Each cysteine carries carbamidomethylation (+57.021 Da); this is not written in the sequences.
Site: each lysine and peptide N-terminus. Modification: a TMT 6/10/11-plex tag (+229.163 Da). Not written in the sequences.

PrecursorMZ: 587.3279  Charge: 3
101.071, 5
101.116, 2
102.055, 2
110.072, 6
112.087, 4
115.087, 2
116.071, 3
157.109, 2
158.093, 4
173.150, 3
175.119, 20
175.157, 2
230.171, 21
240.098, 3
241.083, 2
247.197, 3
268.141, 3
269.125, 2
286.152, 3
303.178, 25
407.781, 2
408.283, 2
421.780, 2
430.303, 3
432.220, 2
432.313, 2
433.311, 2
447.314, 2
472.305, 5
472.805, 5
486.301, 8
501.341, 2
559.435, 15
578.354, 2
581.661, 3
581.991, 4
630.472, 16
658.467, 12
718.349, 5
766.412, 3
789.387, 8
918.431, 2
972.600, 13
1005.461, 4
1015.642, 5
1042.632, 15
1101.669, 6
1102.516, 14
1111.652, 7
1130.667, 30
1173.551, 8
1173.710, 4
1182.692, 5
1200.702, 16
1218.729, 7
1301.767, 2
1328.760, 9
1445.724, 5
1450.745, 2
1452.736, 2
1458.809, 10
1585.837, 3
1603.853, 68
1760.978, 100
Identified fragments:
- y1 +R, 175.119
- y2 +Q, 303.178
- y3 +E, 432.220
- y6 +SAQ, 718.349
- y7 +A, 789.387
- y8 +E, 918.431
- y9 +S, 1005.461
- y10 +P, 1102.516
- y11 +A, 1173.551
- b2 +KA, 658.467
- b4^2+ +PS, 421.780
- b5^2+ +E, 486.301
- b6 +A, 1042.632
- b8 +SA, 1200.702
- b9 +Q, 1328.760
- y1-H2O, 157.109
- y1-NH3, 158.093
- y2-NH3, 286.152
- b7-H2O, 1111.652
- b8-H2O, 1182.692
- a1, 559.435
- a2, 630.472
- Q immonium, 101.071
- E immonium, 102.055
- R-NH3 immonium, 112.087
- whole tag, 230.171
Ranked matches:
1. KAPSEASAQEQR [0.99]
Modified residues: only the fixed ones; Mass error: -0.6 ppm; Matched intensity: 42%; Backbone bonds with an ion: 10 of 11; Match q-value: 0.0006; From protein: rRNA methyltransferase 3, mitochondrial (MRM3, Q9HC36)

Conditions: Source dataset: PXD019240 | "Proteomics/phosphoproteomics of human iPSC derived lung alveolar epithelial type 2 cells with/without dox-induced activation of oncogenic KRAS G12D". Sample origin: Homo sapiens. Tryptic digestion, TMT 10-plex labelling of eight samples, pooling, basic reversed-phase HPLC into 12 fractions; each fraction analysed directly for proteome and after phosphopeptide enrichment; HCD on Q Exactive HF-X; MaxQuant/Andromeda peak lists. The proteins underwent trypsin digestion. Which instrument? Q Exactive HF-X. Where isotope peaks gave a fragment's charge, it was converted to its singly charged m/z.